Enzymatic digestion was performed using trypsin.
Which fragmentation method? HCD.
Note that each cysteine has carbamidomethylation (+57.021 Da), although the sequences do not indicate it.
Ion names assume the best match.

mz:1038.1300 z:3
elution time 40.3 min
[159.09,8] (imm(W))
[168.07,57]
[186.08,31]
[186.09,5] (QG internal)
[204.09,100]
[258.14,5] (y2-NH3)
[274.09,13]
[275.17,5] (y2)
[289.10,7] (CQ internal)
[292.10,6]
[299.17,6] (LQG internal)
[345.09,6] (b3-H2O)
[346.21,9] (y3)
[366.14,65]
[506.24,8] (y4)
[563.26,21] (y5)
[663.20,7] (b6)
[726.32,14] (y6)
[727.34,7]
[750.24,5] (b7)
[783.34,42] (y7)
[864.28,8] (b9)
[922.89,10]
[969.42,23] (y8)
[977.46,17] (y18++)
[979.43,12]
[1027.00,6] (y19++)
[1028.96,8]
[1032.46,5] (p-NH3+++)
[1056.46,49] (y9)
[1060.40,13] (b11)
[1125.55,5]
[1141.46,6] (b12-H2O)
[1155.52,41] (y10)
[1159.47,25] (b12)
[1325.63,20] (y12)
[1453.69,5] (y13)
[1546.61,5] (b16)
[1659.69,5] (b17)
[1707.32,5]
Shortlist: {"DSCQGDSGGPVVSNGELQGIVSWGYGCAQK": "almost certain"}
Elemental formula: C129H198N38O48S2
Theoretical neutral mass: 3111.3662 Da
Mass error: +0.6 ppm
Explained intensity: 54%
Bond coverage: 17 of 29
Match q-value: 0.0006
Order taken from the database: D1-D6, P10-V11, S13-E16, G19-I20, Q29-K30